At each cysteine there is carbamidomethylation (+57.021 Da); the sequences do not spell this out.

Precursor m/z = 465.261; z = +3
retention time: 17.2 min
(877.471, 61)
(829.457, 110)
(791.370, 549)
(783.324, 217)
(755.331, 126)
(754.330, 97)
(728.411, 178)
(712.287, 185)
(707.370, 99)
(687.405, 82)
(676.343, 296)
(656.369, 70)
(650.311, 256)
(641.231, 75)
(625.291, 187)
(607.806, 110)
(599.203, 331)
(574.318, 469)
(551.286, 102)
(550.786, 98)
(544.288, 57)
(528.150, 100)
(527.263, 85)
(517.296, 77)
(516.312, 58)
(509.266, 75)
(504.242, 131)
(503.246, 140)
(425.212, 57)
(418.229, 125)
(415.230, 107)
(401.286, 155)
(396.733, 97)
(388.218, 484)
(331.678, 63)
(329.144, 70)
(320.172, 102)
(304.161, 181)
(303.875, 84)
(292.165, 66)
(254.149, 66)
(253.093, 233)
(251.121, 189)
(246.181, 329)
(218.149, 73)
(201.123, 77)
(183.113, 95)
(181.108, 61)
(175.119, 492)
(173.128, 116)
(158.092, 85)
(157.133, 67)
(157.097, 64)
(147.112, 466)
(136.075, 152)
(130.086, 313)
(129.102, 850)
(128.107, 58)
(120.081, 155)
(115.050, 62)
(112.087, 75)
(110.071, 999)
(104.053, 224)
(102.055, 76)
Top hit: KYKSEALGVGDVK, probability 0.99
Molecular formula: C62H104N16O20; Calculated monoisotopic mass: 1392.7613 Da; Source protein: Testin (TES, Q9UGI8); Residues: 181-193; Protein's organism: Homo sapiens; Measured neutral mass: 1392.761 Da; Residues the ladder does not order: K1-Y2, K3-S4, E5-A6
Peak identities: 129.102 [y1-H2O]; 574.318 [y6]; 147.112 [y1]; 246.181 [y2]; 130.086 [y1-NH3]; 136.075 [imm(Y)]; 418.229 [y4]; 707.370 [b6]; 687.405 [y7]; 517.296 [y5]; 102.055 [imm(E)]; 329.144 [int(GVGD)]; 254.149 [b4²⁺]; 292.165 [b2]; 181.108 [y3²⁺]; 877.471 [b8]

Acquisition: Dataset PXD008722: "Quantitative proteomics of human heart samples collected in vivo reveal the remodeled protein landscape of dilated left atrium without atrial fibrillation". Source organism: Homo sapiens. Sample details: material: right atrium biopsy; clinical group: mitral valve regurgitation; fraction: 2. Enzyme: trypsin. The fragmentation method was HCD, and the measurements were made on Q Exactive.